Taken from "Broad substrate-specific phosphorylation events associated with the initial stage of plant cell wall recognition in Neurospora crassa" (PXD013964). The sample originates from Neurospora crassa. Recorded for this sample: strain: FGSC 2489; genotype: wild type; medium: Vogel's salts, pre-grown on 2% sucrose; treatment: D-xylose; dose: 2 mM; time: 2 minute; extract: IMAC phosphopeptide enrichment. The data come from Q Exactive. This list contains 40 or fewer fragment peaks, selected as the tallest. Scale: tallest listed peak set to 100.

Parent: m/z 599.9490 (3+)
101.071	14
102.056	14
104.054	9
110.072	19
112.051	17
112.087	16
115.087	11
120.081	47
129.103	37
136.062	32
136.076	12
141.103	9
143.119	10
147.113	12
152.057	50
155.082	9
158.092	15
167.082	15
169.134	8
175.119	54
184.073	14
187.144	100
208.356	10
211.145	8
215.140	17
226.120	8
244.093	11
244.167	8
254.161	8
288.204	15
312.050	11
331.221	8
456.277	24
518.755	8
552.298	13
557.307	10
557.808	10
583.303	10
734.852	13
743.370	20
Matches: none found
Precursor neutral mass: 1796.825 Da